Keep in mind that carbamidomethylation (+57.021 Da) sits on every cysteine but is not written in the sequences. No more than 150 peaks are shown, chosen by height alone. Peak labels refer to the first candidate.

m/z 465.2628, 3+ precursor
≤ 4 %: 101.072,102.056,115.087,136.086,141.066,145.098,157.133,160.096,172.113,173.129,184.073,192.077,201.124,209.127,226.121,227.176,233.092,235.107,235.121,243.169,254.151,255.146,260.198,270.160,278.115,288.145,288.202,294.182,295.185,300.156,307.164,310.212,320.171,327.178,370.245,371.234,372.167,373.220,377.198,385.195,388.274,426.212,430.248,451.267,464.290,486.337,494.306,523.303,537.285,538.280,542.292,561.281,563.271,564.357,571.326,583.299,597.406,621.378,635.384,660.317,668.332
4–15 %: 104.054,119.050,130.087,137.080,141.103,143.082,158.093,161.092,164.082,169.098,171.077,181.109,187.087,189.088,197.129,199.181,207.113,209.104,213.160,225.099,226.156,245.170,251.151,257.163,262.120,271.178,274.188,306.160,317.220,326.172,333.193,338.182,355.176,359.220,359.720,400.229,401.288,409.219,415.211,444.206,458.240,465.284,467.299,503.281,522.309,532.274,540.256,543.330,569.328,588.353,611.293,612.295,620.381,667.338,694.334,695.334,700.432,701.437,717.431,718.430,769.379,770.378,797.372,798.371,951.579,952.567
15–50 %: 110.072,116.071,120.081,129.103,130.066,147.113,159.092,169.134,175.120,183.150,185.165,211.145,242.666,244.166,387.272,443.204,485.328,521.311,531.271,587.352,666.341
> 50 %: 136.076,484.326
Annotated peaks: 175.120 = y1 +R | 274.188 = y2 +V | 387.272 = y3 +L | 484.326 = y4 +P | 242.666 = y4^2 | 597.406 = y5 +I | 951.579 = y8 +PAW | 235.107 = b2 +AY | 443.204 = b4 +AH | 540.256 = b5 +P | 611.293 = b6 +A | 797.372 = b7 +W | 158.093 = y1-NH3 | 257.163 = y2-NH3 | 370.245 = y3-NH3 | 467.299 = y4-NH3 | 207.113 = a2 | 415.211 = a4 | 583.299 = a6 | 769.379 = a7 | 310.212 = int. PLV | 355.176 = int. PAW | 372.167 = int. YAH | 110.072 = H immonium | 136.076 = Y immonium | 159.092 = W immonium | 137.080 = Y immonium+i | 160.096 = W immonium+i | 243.169 = y4^2+i | 388.274 = y3+i | 444.206 = b4+i | 485.328 = y4+i | 612.295 = b6+i | 770.378 = a7+i | 798.371 = b7+i
Peptide call: AYAHPAWIPLVR, firm
Modified residues: none
Chemical formula: C68H100N18O14
Monoisotopic mass: 1392.7666 Da
Backbone bonds with an ion: 9 of 11
Protein: Glucan synthesis regulatory protein (cot-2, P38678)

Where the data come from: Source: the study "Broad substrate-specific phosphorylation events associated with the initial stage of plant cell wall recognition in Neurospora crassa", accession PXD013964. The sample was prepared from Neurospora crassa. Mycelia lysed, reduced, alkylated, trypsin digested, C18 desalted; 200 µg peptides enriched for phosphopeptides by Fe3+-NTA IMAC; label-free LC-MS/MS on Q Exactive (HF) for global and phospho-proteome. Recorded for this sample: strain: FGSC 2489; genotype: wild type; medium: Vogel's salts, pre-grown on 2% sucrose; treatment: cellobiose; dose: 0.5%; time: 2 minute. Digestion: trypsin.